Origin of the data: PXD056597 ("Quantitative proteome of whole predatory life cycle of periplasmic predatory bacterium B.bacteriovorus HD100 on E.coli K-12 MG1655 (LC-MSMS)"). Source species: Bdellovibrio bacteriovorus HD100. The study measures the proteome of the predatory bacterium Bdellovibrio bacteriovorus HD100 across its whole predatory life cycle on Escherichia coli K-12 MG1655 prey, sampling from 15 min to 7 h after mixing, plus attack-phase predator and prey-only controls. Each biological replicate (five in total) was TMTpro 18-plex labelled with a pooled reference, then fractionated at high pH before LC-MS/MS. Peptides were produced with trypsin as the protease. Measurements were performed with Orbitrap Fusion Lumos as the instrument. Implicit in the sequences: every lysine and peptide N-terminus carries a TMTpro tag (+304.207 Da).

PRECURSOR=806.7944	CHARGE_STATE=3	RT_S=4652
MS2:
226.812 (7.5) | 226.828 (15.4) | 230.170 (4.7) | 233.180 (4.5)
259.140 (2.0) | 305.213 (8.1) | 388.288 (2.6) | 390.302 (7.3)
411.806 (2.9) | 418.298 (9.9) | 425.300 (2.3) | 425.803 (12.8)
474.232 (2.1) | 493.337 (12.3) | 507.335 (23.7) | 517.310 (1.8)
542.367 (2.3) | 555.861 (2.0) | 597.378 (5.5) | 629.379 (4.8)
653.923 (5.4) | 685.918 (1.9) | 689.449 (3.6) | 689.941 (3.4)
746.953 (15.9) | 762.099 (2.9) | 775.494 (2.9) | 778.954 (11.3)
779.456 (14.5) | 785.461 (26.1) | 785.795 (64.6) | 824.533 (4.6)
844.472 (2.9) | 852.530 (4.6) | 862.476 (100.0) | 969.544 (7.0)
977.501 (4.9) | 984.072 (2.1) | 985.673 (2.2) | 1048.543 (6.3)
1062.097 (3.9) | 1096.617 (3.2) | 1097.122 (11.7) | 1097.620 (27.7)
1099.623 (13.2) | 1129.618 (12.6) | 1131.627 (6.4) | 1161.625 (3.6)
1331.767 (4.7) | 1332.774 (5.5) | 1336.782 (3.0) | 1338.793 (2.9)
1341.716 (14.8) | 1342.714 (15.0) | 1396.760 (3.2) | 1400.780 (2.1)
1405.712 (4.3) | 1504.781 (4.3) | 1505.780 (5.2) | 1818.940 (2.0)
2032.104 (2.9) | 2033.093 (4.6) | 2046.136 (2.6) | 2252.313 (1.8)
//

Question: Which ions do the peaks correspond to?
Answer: y7 (862.476); prec-CH4SO 3+ 13C (785.795); prec-CH4SO 3+ (785.461); b3 2+ (507.335); y12-CH4SO 13C (1342.714); y12-CH4SO (1341.716); b8 2+ 13C (779.456); b2 2+ (425.803); b8 2+ (778.954); b1 (418.298); whole tag (305.213); a1 (390.302); y9 (1048.543); y13-CH4SO 13C (1505.780); y8 (977.501); b5 2+ (629.379); y12 (1405.712); y13-CH4SO (1504.781); y10 (1161.625); y7-H2O (844.472); a3 (985.673); internal-PTFQ (474.232); b4 2+ (555.861); y2-NH3 (259.140); b6 2+ (685.918); y4 (517.310)

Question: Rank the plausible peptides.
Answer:
1. IKYPM(ox)LADPTFQLTR (confident, 99%)

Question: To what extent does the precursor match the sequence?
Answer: The computed m/z is 806.7952; the error is therefore -1.0 ppm.